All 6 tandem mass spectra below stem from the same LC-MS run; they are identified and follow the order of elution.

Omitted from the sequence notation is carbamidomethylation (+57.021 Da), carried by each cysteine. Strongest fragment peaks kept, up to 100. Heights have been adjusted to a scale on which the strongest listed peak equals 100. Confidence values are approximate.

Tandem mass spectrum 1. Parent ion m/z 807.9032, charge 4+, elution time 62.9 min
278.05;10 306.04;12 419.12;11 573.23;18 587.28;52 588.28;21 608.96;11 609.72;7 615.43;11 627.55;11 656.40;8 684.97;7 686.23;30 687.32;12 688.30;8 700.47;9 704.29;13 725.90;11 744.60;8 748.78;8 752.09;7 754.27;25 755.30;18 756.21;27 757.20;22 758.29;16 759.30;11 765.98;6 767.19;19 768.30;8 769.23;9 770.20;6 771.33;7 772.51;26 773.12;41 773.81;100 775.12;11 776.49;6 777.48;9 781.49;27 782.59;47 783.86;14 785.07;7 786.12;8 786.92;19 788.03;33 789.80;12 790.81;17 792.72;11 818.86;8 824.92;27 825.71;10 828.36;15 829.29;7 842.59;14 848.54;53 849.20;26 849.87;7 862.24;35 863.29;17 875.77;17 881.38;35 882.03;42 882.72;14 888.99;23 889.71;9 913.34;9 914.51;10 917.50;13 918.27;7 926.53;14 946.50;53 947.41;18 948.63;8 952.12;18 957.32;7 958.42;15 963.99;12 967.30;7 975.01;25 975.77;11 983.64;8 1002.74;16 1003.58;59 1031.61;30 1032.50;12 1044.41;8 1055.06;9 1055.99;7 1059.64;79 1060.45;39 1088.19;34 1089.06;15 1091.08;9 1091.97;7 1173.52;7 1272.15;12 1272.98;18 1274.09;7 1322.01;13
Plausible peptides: {"RYQHVIETPEPGEWELSGYEAAVPITEK": "almost certain"}
Mass error: +1.9 ppm
Assignments: y5 587.28 | y5 isotope 588.28 | y6 686.23 | y6 isotope 687.32 | b12++ 704.29 | y8 828.36 | y8 isotope 829.29 | b22+++ 848.54 | b14++ 862.24 | b23+++ 881.38 | b15++ or b7 926.53 | y9 957.32 | b18++ 1055.06 | b22++ 1272.15 | y23++ 1272.98

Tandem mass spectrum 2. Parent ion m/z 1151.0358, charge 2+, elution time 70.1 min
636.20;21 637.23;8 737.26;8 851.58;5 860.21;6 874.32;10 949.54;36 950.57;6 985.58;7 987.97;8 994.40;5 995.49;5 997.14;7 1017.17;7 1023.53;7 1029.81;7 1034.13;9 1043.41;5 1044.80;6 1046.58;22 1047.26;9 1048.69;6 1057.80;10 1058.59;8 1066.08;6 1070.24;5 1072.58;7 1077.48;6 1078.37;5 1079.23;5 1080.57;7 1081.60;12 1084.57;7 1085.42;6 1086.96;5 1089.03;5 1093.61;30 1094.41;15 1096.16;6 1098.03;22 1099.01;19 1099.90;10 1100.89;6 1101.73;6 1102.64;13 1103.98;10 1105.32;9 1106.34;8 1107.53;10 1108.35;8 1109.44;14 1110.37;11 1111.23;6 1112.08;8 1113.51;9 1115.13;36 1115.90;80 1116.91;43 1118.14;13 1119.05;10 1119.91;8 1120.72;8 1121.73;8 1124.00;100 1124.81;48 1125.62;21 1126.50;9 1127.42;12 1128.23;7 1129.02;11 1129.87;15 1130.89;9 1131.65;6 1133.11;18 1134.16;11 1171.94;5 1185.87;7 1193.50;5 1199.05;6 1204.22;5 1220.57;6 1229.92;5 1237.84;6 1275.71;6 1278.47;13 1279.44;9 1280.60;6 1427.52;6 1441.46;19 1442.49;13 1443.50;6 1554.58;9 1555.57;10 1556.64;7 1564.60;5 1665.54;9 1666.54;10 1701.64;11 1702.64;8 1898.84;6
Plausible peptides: {"DAGCPVFLYEFQHTPSSFAK": "almost certain"}
Mass error: -0.1 ppm
Assignments: y6 636.20 | y6 isotope 637.23 | y7 737.26 | b8 860.21 | y8 874.32 | y16++ 949.54 | a9 995.49 | b9 1023.53 | y18++ 1057.80 | y19++ 1093.61 | y11 1278.47 | y11 isotope 1279.44 | b12 1427.52 | y12 1441.46 | y12 isotope 1442.49 | y13 1554.58 | y13 isotope 1555.57 | b13 1564.60 | b14 1665.54 | b14 isotope 1666.54 | y14 1701.64 | y14 isotope 1702.64

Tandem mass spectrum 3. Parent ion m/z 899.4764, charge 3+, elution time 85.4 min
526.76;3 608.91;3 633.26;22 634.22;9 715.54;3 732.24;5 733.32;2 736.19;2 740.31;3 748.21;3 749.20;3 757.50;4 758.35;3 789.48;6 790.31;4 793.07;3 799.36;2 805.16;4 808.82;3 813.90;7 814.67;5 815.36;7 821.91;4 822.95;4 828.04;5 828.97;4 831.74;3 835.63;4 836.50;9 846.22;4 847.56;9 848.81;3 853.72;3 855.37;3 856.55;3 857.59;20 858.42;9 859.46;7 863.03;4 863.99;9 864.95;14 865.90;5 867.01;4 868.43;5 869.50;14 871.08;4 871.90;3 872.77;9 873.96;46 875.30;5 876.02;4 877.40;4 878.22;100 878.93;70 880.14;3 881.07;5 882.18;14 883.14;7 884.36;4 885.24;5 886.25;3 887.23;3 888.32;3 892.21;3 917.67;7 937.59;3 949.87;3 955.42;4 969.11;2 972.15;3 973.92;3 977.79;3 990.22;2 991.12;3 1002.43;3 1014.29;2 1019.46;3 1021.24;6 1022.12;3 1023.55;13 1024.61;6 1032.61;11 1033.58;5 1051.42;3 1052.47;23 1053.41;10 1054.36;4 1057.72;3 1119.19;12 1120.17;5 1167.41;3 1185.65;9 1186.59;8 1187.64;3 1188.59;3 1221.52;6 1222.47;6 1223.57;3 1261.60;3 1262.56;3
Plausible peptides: {"TILNTLCRFPITTLCCVPTLFR": "almost certain"}
Mass error: +2.3 ppm
Assignments: y5 633.26 | y5 isotope 634.22 | b17-H2O++ 1023.55 | b17++ 1032.61 | y8 1052.47 | y8 isotope 1053.41

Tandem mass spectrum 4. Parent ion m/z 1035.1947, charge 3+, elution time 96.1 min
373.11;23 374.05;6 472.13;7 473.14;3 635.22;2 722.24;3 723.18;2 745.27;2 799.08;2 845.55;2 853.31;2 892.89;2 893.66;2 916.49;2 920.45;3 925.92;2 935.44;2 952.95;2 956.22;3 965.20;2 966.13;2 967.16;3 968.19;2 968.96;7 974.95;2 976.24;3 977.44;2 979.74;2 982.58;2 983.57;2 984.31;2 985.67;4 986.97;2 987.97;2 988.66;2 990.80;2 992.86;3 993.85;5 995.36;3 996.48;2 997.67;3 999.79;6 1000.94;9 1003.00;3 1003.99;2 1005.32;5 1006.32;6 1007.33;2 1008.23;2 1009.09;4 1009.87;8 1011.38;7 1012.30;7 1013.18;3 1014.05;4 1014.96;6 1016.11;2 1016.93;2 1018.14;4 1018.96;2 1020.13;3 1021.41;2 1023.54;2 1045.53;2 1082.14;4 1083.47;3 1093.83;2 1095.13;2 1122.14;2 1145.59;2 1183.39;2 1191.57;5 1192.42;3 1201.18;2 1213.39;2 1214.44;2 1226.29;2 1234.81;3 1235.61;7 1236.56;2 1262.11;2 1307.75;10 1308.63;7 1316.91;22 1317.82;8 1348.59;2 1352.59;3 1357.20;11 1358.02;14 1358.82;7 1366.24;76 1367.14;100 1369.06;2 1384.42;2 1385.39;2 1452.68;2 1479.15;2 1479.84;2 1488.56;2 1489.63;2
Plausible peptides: {"GYSGISLETLKQVIEAFNASCLSYVPEK": "highly likely"}
Mass error: +1.3 ppm
Assignments: y3 373.11 | y3 isotope 374.05 | y4 472.13 | y4 isotope 473.14 | y5 635.22 | y6 722.24 | y6 isotope 723.18 | b16++ 845.55 | b18++ 976.24 | y8 995.36 | y8 isotope 996.48 | b22++ 1191.57 | b24-H2O++ 1307.75 | b24++ 1316.91 | b25-H2O++ 1357.20 | b25-NH3++ 1358.02 | b25++ 1366.24

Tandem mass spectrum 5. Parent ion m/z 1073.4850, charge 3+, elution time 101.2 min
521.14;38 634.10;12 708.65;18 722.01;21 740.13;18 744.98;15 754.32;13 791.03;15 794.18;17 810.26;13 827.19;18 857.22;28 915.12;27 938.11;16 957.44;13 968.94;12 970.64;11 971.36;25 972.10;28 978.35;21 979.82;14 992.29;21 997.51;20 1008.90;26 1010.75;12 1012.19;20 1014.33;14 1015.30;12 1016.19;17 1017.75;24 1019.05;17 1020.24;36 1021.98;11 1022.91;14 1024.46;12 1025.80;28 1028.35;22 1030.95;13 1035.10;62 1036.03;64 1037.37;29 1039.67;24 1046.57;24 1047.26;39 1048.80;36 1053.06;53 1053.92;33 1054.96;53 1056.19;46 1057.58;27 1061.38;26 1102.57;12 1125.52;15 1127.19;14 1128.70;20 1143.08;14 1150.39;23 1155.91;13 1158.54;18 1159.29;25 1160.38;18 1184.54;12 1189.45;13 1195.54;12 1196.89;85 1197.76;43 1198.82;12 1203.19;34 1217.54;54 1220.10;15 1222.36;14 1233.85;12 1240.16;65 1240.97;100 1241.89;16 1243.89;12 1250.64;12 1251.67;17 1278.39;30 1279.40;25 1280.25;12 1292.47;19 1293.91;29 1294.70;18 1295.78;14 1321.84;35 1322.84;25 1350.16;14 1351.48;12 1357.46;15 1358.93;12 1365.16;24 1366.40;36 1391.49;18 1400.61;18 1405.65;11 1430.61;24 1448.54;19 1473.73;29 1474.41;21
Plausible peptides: {"DTCLSYSPLLQNIFDEYSDYCLTLCK": "almost certain"}
Mass error: +1.2 ppm
Assignments: y4 521.14 | y5 634.10 | b6 740.13 | y6 794.18 | b7 827.19 | y13++ 857.22 | y7 957.44 | y16++ 1035.10 | b9 1037.37 | b10 1150.39 | y9 1159.29 | y9 isotope 1160.38 | y19++ 1196.89 | y20++ 1240.16 | b11 1278.39 | b11 isotope 1279.40 | y21++ 1321.84 | y22++ 1365.16

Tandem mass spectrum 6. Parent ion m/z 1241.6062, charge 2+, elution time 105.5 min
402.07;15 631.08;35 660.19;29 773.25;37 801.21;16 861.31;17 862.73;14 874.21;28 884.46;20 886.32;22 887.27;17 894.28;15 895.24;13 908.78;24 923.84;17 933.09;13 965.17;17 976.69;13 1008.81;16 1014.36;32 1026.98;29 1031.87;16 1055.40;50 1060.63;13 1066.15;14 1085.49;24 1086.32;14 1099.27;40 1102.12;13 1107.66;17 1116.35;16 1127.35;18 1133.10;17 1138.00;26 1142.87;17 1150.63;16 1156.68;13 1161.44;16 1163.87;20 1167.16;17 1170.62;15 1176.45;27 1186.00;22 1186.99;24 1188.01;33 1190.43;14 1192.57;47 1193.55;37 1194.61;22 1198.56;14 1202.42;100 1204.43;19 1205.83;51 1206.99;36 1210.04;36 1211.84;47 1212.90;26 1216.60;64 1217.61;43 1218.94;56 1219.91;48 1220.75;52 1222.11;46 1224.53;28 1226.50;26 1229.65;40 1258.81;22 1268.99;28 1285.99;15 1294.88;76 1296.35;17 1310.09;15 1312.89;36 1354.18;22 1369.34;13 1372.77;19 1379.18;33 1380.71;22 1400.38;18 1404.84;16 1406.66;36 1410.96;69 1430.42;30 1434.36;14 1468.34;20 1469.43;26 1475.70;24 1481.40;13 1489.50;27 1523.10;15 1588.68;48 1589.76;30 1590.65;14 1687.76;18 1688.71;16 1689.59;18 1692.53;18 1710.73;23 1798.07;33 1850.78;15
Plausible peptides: {"DDLCQYVTSSDLAQILDDLGIK": "highly likely"}
Mass error: +1.4 ppm
Assignments: y6 660.19 | y7 773.25 | y8 886.32 | b7 894.28 | y9 1014.36 | y10 1085.49 | y10 isotope 1086.32 | y11 1198.56 | y15 1588.68 | y15 isotope 1589.76 | y16 1687.76 | y16 isotope 1688.71 | y17 1850.78

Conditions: Sample details: material: liver. Enzymatic digestion was performed using trypsin. The experiment used CID for fragmentation. MS2 resolution: low (0.5 m/z tolerance).